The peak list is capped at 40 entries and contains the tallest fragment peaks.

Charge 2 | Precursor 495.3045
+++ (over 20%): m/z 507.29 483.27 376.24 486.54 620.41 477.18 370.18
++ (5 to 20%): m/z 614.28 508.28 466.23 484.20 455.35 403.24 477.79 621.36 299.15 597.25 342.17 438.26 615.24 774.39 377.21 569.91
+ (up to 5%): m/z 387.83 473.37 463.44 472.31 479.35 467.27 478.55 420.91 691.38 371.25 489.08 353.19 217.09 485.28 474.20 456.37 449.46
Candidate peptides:
1) IANAIMK[+229.1629] - almost certain, 99%
PTMs: a TMT 6/10/11-plex tag on K7
Theoretical neutral mass: 988.5942 Da
Intensity explained: 81%
From protein: Fumarate hydratase, mitochondrial (FH, P07954)
Species: Homo sapiens
Neutral mass: 988.594 Da
Matched peaks: 507.29 y2, 483.27 b5, 376.24 y1, 486.54 precursor-18^2, 620.41 y3, 370.18 b4, 614.28 b6, 508.28 y2 isotope, 466.23 b5-17, 484.20 b5 isotope, 455.35 a5, 403.24 y5^2, 621.36 y3 isotope, 299.15 b3, 597.25 b6-17, 342.17 a4, 615.24 b6 isotope, 377.21 y1 isotope, 467.27 b5-17 isotope, 691.38 y4, 371.25 b4 isotope, 353.19 b4-17

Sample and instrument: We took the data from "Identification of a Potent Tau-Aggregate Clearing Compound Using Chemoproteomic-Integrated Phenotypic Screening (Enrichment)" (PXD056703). Biological source: Homo sapiens. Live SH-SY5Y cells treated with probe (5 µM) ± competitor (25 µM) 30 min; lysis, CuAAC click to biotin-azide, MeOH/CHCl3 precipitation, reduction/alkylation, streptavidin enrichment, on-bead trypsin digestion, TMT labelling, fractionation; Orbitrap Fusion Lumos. The proteins underwent trypsin digestion. Acquired on Orbitrap Fusion Lumos with CID. The fragment scans are low resolution (about ±0.5 m/z).